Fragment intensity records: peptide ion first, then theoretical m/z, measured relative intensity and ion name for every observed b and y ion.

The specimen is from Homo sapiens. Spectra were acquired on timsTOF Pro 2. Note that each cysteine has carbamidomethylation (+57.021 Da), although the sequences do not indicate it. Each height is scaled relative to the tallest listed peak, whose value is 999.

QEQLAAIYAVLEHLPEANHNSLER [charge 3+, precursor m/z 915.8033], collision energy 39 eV
{258.108, 364} (b2)
{386.167, 364} (b3)
{499.251, 399} (b4)
{535.255, 320} (y9(2+))
{570.288, 409} (b5)
{583.781, 526} (y10(2+))
{641.325, 512} (b6)
{708.853, 521} (y12(2+))
{733.886, 512} (b13(2+))
{754.409, 404} (b7)
{773.374, 305} (y13(2+))
{879.450, 438} (y15(2+))
{914.969, 453} (y16(2+))
{917.473, 561} (b8)
{940.460, 192} (y8)
{988.510, 44} (b9)
{996.500, 645} (y17(2+))
{1053.042, 650} (y18(2+))
{1088.561, 423} (y19(2+))
{1124.079, 458} (y20(2+))
{1166.555, 389} (y10)
{1180.621, 413} (y21(2+))
{1244.651, 999} (y22(2+))
{1279.639, 463} (y11)
{1309.172, 404} (y23(2+))

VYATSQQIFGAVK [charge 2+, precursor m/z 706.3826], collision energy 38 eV
{263.139, 259} (b2)
{374.240, 781} (y4)
{521.308, 416} (y5)
{634.392, 467} (y6)
{650.314, 249} (b6)
{762.451, 578} (y7)
{778.373, 548} (b7)
{890.509, 999} (y8)
{977.541, 426} (y9)
{1078.589, 269} (y10)
{1095.547, 96} (b10)
{1149.626, 46} (y11)

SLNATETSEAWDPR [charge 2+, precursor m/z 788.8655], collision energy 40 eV
{272.172, 959} (y2)
{315.166, 542} (b3)
{387.199, 999} (y3)
{573.278, 542} (y4)
{616.294, 893} (b6)
{773.358, 423} (y6)
{933.416, 291} (b9)
{1191.528, 622} (y10)

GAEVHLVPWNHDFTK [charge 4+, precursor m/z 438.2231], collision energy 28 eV
{494.236, 742} (b5)
{510.256, 492} (y4)
{522.749, 999} (y8(2+))
{607.320, 654} (b6)
{761.358, 323} (y6)
{947.437, 470} (y7)
{1044.490, 353} (y8)

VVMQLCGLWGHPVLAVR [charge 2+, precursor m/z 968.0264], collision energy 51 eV
{199.144, 667} (b2)
{330.185, 193} (b3)
{458.243, 305} (b4)
{458.309, 430} (y4)
{557.377, 564} (y5)
{571.327, 999} (b5)
{654.430, 605} (y6)
{731.358, 556} (b6)
{788.379, 175} (b7)
{791.489, 488} (y7)
{848.510, 640} (y8)
{901.463, 363} (b8)
{1034.589, 488} (y9)
{1204.695, 296} (y11)
{1281.623, 461} (b11)
{1364.726, 188} (y12)
{1477.810, 215} (y13)